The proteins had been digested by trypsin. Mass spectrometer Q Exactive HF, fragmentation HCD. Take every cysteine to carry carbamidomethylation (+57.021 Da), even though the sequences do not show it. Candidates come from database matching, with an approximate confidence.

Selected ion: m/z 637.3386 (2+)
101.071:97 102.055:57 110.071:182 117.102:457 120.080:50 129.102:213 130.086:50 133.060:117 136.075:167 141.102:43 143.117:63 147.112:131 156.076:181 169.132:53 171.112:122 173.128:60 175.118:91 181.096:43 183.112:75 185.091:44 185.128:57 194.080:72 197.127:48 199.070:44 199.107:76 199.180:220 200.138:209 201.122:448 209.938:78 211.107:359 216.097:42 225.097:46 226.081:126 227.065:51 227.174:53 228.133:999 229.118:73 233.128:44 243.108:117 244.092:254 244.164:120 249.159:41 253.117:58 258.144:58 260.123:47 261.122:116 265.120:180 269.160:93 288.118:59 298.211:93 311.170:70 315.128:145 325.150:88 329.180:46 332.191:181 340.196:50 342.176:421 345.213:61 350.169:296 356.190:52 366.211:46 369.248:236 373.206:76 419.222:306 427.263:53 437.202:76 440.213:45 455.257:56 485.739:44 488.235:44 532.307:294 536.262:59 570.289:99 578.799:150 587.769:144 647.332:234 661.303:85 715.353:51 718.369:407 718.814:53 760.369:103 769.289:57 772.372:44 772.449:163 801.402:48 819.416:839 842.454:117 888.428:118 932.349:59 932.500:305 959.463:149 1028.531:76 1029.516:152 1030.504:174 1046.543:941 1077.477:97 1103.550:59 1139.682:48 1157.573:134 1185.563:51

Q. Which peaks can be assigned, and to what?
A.
147.112 → y1 +K
332.191 → y3 +GQ
419.222 → y4 +S
532.307 → y5 +L
647.332 → y6 +D
718.369 → y7 +A
819.416 → y8 +T
932.500 → y9 +L
1046.543 → y10 +N
228.133 → b2 +VQ
342.176 → b3 +N
455.257 → b4 +L
129.102 → y1-H2O
130.086 → y1-NH3
258.144 → y2-NH3
801.402 → y8-H2O
1028.531 → y10-H2O
1029.516 → y10-NH3
1157.573 → y11-NH3
578.799 → y11-H2O++
211.107 → b2-NH3
325.150 → b3-NH3
200.138 → a2
427.263 → a4
173.128 → internal LS-CO
183.112 → internal LS-H2O
201.122 → internal LS
229.118 → internal DL
243.108 → internal QN
288.118 → internal TAD
311.170 → internal NLT-H2O
329.180 → internal NLT
356.190 → internal QNL
101.071 → Q immonium

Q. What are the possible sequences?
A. VQNLTADLSGQK [99%]

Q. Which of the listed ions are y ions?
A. y1, y3, y4, y5, y6, y7, y8, y9 and y10.